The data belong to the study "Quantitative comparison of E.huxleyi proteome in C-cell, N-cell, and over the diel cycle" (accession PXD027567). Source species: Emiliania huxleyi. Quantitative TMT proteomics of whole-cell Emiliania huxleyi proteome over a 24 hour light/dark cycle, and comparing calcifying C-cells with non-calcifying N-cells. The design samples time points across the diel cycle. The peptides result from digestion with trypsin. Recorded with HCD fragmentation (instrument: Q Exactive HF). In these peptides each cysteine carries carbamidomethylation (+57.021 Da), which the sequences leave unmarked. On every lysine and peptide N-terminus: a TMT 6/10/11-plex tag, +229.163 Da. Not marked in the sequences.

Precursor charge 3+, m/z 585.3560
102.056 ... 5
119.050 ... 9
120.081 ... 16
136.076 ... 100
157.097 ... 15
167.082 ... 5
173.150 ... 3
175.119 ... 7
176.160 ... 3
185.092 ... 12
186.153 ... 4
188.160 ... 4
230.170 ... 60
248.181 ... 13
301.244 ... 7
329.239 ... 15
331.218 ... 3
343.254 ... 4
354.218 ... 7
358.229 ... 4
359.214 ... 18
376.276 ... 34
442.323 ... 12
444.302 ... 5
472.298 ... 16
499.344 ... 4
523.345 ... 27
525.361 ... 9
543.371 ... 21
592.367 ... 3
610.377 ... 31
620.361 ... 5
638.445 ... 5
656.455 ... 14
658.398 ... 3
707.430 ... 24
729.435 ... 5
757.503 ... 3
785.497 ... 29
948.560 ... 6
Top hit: VLTLEYVPSFK
Confidence: 99%
PTMs: only the fixed ones | Chemical formula: C79[13C]8H138N14[15N]2O21 | Intensity explained: 81% | Backbone bonds with an ion: 10 of 10 | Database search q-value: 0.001 | Observed mass: 1753.046 Da | Order not fixed by the main ion series: none
Assignments:
102.056 ... 5 = E immonium
119.050 ... 9 = ?
120.081 ... 16 = F immonium
136.076 ... 100 = Y immonium
157.097 ... 15 = internal PS-CO
167.082 ... 5 = internal PS-H2O
173.150 ... 3 = ?
175.119 ... 7 = ?
176.160 ... 3 = ?
185.092 ... 12 = internal PS
186.153 ... 4 = ?
188.160 ... 4 = ?
230.170 ... 60 = cleaved tag
248.181 ... 13 = ?
301.244 ... 7 = a(1)
329.239 ... 15 = b(1)
331.218 ... 3 = ?
343.254 ... 4 = ?
354.218 ... 7 = y(4)++
358.229 ... 4 = ?
359.214 ... 18 = ?
376.276 ... 34 = y(1)
442.323 ... 12 = b(2)
444.302 ... 5 = ?
472.298 ... 16 = ?
499.344 ... 4 = ?
523.345 ... 27 = y(2)
525.361 ... 9 = b(3)-H2O
543.371 ... 21 = b(3)
592.367 ... 3 = y(3)-H2O
610.377 ... 31 = y(3)
620.361 ... 5 = ?
638.445 ... 5 = b(4)-H2O
656.455 ... 14 = b(4)
658.398 ... 3 = ?
707.430 ... 24 = y(4)
729.435 ... 5 = ?
757.503 ... 3 = a(5)
785.497 ... 29 = b(5)
948.560 ... 6 = b(6)